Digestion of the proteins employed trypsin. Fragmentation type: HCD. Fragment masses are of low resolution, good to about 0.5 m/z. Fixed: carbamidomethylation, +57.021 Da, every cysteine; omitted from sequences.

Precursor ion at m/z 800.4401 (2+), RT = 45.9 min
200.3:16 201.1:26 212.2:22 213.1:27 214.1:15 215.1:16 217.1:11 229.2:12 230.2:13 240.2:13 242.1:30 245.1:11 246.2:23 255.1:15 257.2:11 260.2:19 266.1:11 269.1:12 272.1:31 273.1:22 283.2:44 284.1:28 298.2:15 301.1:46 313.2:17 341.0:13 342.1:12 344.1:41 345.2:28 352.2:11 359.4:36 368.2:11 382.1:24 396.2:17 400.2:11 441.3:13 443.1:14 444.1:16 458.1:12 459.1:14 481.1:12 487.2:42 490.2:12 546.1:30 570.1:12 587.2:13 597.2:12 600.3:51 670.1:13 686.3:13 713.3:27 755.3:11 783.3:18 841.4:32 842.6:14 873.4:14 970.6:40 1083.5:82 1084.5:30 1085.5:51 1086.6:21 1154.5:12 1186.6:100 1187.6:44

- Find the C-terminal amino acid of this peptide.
  Arginine, R.

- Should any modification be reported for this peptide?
  No, none to report.

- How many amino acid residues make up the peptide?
  A total of 14 residues.

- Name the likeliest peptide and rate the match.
  AQTLTDEQILQLAR
Conf.: confident
Alternative assignments: none in contention

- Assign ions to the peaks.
  y2 246.2 | b3-H2O 283.2 | b3 301.1 | y3 359.4 | b4-H2O 396.2 | y4 487.2 | y5 600.3 | y6 713.3 | y7 841.4 | y7 M+1 842.6 | y8 970.6 | y9 1085.5 | y9 M+1 1086.6 | y10 1186.6 | y10 M+1 1187.6

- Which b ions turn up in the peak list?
  b3.

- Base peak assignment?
  For m/z 1186.6, the assignment is y10: the last 10 residues (TDEQILQLAR), charge 1+.

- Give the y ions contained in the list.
  y2, y3, y4, y5, y6, y7, y8, y9 and y10.